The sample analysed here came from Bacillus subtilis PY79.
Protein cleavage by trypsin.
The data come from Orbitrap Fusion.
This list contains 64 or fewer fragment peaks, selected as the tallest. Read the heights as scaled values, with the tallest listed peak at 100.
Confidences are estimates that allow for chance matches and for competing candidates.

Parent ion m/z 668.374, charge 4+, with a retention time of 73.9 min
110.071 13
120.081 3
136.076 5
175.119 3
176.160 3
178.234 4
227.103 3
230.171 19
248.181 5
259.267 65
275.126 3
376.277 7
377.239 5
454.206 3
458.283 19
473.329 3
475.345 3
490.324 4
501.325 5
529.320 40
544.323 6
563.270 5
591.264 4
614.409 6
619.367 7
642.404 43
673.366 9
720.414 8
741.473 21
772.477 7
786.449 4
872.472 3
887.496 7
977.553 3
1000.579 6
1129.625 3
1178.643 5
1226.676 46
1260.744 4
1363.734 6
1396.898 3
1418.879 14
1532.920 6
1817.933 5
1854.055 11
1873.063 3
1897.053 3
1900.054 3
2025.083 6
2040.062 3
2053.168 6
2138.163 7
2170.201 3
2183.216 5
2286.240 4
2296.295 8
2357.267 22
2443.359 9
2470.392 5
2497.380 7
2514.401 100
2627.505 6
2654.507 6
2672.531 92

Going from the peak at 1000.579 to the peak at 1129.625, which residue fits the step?
The gap equals 129.046 and corresponds to glutamate (E), which has a residue mass of 129.043.

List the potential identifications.
  (tmt)-IDAIVISTQHHPEITLEQIQR (confidence 0.99)

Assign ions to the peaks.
[(110.071, "immonium H"), (175.119, "y1"), (230.171, "intact tag"), (454.206, "int STQH"), (458.283, "b2"), (501.325, "a3"), (529.320, "b3"), (544.323, "y4"), (614.409, "a4"), (642.404, "b4"), (673.366, "y5"), (741.473, "b5"), (786.449, "y6"), (887.496, "y7"), (1000.579, "y8"), (1129.625, "y9"), (1226.676, "y10"), (1363.734, "y11")]

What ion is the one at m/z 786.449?
You are looking at y6 at m/z 786.449, which corresponds to the last 6 residues (LEQIQR), charge 1+.

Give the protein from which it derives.
S-adenosylmethionine synthase (metK, P54419), residues 195 to 215.

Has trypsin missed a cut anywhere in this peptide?
Missed cleavages: none.